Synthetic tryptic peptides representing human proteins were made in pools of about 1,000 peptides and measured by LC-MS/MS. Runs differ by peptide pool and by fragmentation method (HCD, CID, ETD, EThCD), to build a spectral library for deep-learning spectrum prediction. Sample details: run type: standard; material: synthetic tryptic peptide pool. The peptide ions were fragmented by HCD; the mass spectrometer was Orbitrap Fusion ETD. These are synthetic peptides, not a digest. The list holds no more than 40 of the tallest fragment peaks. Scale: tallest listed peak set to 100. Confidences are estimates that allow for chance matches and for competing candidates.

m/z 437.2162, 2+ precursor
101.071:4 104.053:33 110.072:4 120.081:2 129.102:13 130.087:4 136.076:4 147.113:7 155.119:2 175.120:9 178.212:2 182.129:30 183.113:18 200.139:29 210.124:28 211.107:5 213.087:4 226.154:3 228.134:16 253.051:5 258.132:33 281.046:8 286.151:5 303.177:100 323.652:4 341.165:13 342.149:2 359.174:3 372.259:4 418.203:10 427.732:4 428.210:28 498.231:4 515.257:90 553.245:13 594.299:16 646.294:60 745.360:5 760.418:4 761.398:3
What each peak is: {"303.177": "y2", "515.257": "y4", "646.294": "y5", "104.053": "Imm-M", "258.132": "y4(2+)", "200.139": "a2", "210.124": "b2-18", "428.210": "precursor-18(2+)", "228.134": "b2", "553.245": "b5-18", "341.165": "b3-18", "418.203": "y3", "175.120": "y1", "286.151": "y2-17", "745.360": "y6", "211.107": "b2-17", "498.231": "y4-17", "213.087": "internal PD", "101.071": "a1", "323.652": "y5(2+)", "359.174": "b3", "342.149": "b3-17"}
Candidate: QVMPDQR
Chance of being right: 99%
Modified residues: none
Molecular formula: C35H60N12O12S
Mass error: +0.5 ppm
Intensity explained: 79%
Cleavages seen: 6 of 6
Measured neutral mass: 872.418 Da